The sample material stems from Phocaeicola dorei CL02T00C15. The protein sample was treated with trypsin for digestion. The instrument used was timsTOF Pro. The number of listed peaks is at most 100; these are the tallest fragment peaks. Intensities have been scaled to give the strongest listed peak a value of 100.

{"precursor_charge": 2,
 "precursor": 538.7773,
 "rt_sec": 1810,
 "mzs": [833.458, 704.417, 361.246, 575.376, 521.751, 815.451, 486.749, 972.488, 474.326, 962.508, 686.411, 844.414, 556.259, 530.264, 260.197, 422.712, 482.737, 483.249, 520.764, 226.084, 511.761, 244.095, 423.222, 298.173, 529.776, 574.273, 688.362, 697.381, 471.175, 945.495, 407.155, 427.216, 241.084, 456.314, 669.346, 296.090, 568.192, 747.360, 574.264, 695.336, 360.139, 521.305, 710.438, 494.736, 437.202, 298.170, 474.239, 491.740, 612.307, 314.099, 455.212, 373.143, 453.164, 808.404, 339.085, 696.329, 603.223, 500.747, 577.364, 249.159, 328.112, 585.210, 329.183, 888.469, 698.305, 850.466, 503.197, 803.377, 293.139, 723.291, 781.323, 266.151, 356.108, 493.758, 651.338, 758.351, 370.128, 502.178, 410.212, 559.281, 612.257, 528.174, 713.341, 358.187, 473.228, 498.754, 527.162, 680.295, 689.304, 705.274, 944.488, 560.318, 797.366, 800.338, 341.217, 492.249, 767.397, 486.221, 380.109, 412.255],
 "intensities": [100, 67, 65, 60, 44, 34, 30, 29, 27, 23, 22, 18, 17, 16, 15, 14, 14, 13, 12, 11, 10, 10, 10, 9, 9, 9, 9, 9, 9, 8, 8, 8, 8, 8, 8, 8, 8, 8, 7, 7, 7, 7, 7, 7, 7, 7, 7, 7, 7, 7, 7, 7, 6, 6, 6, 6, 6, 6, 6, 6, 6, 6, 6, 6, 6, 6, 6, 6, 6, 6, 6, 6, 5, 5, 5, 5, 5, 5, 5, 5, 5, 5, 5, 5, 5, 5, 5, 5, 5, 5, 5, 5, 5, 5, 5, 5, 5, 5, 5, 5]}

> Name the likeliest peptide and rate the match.
NEEETLTLK, probability 99%

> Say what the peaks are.
226.084 → b2-H2O
244.095 → b2
260.197 → y2
356.108 → b3-NH3
360.139 → internal EET
361.246 → y3
456.314 → y4-H2O
474.326 → y4
502.178 → b4
529.776 → prec-H2O 2+
530.264 → prec-NH3 2+
575.376 → y5
585.210 → b5-H2O
603.223 → b5
686.411 → y6-H2O
698.305 → b6-H2O
704.417 → y6
800.338 → b7-NH3
815.451 → y7-H2O
833.458 → y7
944.488 → y8-H2O
945.495 → y8-NH3
962.508 → y8

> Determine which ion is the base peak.
You are looking at y7 at m/z 833.458, which corresponds to the last 7 residues (EETLTLK), charge 1+.

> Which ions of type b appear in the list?
b2, b4 and b5.

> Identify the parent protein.
Lipoprotein (CE91St7_00240, A0A4R4GFG6), residues 46 to 54 (not unique: other genes encoding it, 1).